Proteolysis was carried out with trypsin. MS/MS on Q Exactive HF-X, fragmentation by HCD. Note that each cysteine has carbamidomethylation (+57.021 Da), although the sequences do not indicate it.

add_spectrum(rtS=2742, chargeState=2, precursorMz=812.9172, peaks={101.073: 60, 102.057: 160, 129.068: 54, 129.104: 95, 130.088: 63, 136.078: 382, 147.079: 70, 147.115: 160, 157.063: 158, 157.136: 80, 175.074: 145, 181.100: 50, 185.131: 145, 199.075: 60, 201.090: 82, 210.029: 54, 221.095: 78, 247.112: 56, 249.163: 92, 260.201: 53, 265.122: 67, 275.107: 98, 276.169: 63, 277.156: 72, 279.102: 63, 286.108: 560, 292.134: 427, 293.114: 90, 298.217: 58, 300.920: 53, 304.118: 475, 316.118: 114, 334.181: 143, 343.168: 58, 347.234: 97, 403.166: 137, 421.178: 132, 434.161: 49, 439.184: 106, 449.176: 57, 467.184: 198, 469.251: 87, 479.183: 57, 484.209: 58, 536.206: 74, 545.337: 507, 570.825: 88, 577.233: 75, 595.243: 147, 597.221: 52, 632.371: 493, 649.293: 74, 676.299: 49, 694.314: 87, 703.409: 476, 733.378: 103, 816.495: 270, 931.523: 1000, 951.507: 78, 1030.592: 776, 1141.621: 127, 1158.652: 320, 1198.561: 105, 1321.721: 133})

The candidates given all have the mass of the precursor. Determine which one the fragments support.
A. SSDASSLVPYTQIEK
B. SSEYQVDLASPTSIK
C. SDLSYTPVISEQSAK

B, sequence SSEYQVDLASPTSIK.

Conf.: 99%
Fragment annotation: y1 147.115 | y2 260.201 | y3 347.234 | y5 545.337 | y6 632.371 | y7 703.409 | y8 816.495 | y9 931.523 | y10 1030.592 | y11 1158.652 | y12 1321.721 | b2 175.074 | b3 304.118 | b4 467.184 | b5 595.243 | b6 694.314 | y1-H2O 129.104 | y1-NH3 130.088 | y11-NH3 1141.621 | y11-H2O(2+) 570.825 | b2-H2O 157.063 | b3-H2O 286.108 | b4-H2O 449.176 | b5-H2O 577.233 | b6-H2O 676.299 | a2 147.079 | int LA-CO 157.136 | int LA 185.131 | int YQ 292.134 | int QVD 343.168 | int EYQ-H2O 403.166 | int EYQ 421.178 | imm(Q) 101.073 | imm(E) 102.057 | imm(Y) 136.078